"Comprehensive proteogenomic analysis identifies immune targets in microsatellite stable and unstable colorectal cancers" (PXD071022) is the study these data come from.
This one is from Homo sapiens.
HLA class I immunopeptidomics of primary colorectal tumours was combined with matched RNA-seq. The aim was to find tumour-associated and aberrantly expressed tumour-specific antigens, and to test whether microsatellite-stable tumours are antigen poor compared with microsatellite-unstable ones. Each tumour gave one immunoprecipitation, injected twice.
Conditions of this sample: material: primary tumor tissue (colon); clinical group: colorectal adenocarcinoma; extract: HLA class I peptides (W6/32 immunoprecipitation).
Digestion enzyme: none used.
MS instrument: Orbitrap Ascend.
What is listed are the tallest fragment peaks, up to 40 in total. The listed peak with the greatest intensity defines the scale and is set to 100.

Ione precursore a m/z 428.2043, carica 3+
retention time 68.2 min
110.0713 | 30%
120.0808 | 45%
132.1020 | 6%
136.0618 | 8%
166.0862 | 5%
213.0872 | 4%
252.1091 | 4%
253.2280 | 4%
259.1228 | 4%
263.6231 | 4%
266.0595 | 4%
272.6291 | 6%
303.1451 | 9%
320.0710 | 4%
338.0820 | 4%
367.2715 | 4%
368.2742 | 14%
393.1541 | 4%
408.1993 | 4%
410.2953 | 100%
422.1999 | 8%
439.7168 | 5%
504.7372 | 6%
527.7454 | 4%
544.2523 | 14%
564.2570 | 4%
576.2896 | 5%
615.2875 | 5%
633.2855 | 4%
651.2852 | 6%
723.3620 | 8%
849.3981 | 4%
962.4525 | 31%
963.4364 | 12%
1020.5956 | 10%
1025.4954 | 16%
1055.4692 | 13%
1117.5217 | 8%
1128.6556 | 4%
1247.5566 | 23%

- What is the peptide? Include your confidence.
  QEFRASFNHF
Match probability: 99%

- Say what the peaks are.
  110.0713 Imm-H, 120.0808 Imm-F, 166.0862 y(1), 252.1091 int. NH, 272.6291 b(4)-NH3(2+), 303.1451 y(2), 422.1999 parent-H2O(3+), 439.7168 y(7)(2+), 504.7372 y(8)-NH3(2+), 544.2523 b(4)-NH3, 564.2570 y(4), 615.2875 b(5)-NH3, 651.2852 y(5), 962.4525 b(8)-H2O, 963.4364 b(8)-NH3, 1025.4954 y(8), 1117.5217 b(9)

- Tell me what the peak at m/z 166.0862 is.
  What appears at m/z 166.0862 is y(1), namely the last residue (F), charge 1+.

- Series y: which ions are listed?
  y1, y2, y4, y5, y7 and y8.

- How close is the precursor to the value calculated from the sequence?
  The deviation from the calculated m/z of 428.2036 is +1.6 ppm.

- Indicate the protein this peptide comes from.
  Alpha-actinin-4 (ACTN4, O43707), residues 768 to 777.